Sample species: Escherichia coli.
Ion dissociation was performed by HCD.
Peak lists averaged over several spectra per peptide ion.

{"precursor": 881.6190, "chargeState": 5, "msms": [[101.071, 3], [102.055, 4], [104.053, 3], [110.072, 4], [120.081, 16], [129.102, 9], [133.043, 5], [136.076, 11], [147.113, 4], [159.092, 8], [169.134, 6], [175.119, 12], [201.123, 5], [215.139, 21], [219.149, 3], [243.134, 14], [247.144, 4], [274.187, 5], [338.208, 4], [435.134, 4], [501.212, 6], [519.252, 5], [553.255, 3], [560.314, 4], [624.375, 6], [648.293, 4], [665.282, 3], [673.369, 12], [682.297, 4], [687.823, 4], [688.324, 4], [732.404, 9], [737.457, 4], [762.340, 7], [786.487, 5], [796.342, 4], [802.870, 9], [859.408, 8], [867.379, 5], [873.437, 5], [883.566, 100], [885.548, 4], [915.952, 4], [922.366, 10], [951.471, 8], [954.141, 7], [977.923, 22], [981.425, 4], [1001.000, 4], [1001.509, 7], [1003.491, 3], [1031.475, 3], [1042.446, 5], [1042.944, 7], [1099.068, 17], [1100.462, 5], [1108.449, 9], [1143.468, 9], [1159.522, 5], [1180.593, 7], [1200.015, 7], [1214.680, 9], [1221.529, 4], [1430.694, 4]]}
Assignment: HVANMENANSTEFVPDC(+57.02)KYPVVALITEWRDEN(+0.98)GNVEVR
Posterior probability: 0.90
PTMs: carbamidomethylation on C17 and deamidation on N32
Elemental formula: C190H291N53O64S2
Matched intensity: 36%
Cleavages seen: 17 of 37
Stretches of unproven order: H1-M5, S10-V14, P15-K18, P20-V21, T26-E27, W28-N32, G33-E36
Ion assignments: y19++ at 1099.068, immonium F at 120.081, y6 at 673.369, y1 at 175.119, immonium Y at 136.076, y13++ at 802.870, immonium W at 159.092, y16++ at 951.471, y14++ at 859.408, y24+++ at 954.141, y17++ 13C at 1001.509, y20++ at 1180.593, int. PDC(+57.02)K at 501.212, y2 at 274.187, immonium C(cam) at 133.043, b8 at 867.379, b7 at 796.342, b6 at 682.297, immonium E at 102.055, y17++ at 1001.000, y11++ 13C at 688.324, y24++ at 1430.694, immonium H at 110.072, b9 at 981.425, y15++ at 915.952, y11++ at 687.823, immonium M at 104.053, b5 at 553.255